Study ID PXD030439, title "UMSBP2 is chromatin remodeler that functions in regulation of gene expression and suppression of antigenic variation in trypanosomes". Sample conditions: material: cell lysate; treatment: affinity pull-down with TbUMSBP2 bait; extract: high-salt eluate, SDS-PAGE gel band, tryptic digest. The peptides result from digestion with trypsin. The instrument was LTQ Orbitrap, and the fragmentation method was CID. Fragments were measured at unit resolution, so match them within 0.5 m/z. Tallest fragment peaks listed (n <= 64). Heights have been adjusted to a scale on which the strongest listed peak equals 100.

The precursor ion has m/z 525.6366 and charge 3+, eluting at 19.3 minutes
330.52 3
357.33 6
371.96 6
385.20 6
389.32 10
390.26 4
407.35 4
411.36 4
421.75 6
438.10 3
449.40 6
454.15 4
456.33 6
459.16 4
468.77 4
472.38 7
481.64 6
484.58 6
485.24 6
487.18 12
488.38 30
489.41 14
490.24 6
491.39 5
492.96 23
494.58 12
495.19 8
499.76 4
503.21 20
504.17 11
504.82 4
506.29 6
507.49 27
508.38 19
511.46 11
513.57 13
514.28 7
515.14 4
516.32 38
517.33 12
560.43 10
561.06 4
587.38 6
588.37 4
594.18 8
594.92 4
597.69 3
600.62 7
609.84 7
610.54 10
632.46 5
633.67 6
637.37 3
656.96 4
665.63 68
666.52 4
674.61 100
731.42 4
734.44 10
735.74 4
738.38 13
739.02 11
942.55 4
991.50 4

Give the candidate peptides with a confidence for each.
* VKEVKQEFVVQNK: almost certain

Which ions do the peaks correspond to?
389.32 -> y3, 488.38 -> y4, 587.38 -> y5, 734.44 -> y6, 991.50 -> y8, 560.43 -> y9²⁺, 674.61 -> y11²⁺, 738.38 -> y12²⁺, 492.96 -> y12³⁺, 357.33 -> b3, 456.33 -> b4, 594.18 -> b10²⁺, 665.63 -> y11-H2O²⁺, 390.26 -> y3+i

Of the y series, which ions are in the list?
y3, y4, y5, y6, y8, y9, y11 and y12.